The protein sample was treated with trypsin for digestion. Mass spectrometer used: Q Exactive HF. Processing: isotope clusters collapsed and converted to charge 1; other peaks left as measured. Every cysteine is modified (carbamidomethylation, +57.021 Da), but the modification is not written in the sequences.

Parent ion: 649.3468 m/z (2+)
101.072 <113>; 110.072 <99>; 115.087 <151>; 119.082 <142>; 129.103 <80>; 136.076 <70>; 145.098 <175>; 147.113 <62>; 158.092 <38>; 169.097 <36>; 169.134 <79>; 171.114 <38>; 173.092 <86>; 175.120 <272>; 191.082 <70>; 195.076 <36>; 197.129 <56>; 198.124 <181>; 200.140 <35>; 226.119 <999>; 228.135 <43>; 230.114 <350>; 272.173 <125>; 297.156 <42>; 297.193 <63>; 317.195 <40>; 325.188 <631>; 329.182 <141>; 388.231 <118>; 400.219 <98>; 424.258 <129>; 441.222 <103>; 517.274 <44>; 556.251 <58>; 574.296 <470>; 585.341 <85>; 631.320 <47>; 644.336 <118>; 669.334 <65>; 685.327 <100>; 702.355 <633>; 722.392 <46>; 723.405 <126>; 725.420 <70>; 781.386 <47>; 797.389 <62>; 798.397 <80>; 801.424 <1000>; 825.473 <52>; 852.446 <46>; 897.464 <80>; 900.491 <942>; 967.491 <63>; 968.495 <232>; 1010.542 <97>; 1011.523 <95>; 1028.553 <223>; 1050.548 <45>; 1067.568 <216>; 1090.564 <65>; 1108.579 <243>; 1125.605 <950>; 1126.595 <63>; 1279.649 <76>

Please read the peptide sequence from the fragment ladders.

Charge 2+ and m/z 649.3468 put the neutral mass of the precursor at 1296.679 Da.

y ladder, starting at 19.018 for water plus a proton, read from the C-terminus:
y1 175.120: +156.102 = R
y3 317.195: +142.075 = a mass that would fit A + A
y4 388.231: +71.036 = A
y5 517.274: +129.043 = E
y6 574.296: +57.022 = G
y7 702.355: +128.059 = Q
y8 801.424: +99.069 = V
y9 900.491: +99.067 = V
y10 1028.553: +128.062 = Q
y11 1125.605: +97.052 = P
Gap between the last y ion and the whole peptide (MH+): 172.08 = possibly A + T (order not shown)

These singly charged ions give only part of the sequence: {172.08}PQVVQGEA{142.075}R.

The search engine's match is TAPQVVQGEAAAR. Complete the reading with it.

172.08 Da is TA, whose residues add up to 172.085.
142.075 Da is AA, whose residues add up to 142.074.
The peptide's calculated mass is 1296.679 Da.

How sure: confident
Explained peaks:
Imm-Q	101.07
a2	145.10
y1-NH3	158.09
internal-AP	169.10
b2	173.09
y1	175.12
internal-PQ-CO	198.12
internal-QV-CO	200.14
internal-PQ	226.12
internal-QV	228.14
internal-APQ	297.16
y3	317.20
internal-PQV	325.19
y4	388.23
internal-PQVV	424.26
y5	517.27
y6	574.30
y7-NH3	685.33
y7	702.36
y8	801.42
y9	900.49
y10-H2O	1010.54
y10-NH3	1011.52
y10	1028.55
y11-NH3	1108.58
y11	1125.61